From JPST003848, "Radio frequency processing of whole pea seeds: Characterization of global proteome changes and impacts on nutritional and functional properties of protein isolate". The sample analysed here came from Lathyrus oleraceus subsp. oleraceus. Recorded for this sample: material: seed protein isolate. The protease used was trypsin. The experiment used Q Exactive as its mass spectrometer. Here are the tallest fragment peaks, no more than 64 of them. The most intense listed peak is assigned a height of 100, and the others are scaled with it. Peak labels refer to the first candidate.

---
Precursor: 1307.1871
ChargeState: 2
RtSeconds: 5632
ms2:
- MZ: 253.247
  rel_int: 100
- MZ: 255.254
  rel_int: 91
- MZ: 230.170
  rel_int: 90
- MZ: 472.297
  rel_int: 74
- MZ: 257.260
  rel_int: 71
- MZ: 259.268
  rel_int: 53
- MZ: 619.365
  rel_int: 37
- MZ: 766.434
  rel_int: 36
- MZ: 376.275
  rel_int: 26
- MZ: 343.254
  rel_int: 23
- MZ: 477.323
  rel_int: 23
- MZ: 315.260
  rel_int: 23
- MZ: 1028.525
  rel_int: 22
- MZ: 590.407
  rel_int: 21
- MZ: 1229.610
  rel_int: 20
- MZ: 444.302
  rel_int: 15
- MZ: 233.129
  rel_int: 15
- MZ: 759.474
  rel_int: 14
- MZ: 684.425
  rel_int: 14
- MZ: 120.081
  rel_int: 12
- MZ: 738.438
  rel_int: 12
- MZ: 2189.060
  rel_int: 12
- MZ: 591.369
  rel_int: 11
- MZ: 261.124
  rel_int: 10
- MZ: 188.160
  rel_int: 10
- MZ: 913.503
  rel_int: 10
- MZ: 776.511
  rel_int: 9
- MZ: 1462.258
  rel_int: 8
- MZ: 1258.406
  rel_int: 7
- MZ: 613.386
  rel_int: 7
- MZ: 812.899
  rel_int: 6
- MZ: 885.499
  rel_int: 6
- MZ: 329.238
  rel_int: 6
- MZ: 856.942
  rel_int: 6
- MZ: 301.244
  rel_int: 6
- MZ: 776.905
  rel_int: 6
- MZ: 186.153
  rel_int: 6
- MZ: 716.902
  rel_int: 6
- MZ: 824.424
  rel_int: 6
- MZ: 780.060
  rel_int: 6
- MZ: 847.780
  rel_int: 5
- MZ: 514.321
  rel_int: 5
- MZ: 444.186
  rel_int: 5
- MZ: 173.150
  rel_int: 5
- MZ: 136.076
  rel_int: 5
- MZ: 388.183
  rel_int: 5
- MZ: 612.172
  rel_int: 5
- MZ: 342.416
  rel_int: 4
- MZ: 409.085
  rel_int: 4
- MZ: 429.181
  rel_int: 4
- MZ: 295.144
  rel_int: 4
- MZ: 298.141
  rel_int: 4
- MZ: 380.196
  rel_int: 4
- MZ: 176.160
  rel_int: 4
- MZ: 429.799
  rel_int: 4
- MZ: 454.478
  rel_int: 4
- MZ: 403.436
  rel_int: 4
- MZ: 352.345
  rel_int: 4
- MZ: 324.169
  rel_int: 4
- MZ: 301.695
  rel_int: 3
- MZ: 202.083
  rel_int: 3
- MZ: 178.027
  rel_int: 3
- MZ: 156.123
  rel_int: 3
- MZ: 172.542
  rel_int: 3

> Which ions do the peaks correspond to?
376.275 is y1 +K(tmt) | 477.323 is y2 +T | 590.407 is y3 +L | 776.511 is y5 +SV | 343.254 is b1 +(tmt)-L | 472.297 is b2 +E | 619.365 is b3 +F | 766.434 is b4 +F | 913.503 is b5 +F | 1028.525 is b6 +D | 1229.610 is b8 +SN | 759.474 is y5-17 | 315.260 is a1 | 444.302 is a2 | 591.369 is a3 | 738.438 is a4 | 388.183 is internal SNSV | 120.081 is imm. F | 136.076 is imm. Y | 230.170 is tag ion

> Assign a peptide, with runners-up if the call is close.
- (tmt)-LEFFFDSNPYFSNSVLTK(tmt) | near certain

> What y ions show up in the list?
y1, y2, y3 and y5.

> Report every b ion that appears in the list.
b1, b2, b3, b4, b5, b6 and b8.

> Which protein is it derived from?
Nucleosome assembly protein 1 (KIW84_013873, A0A9D5GYE0, Pisum sativum), residues 167 to 184; it is shared, with other genes numbering 1.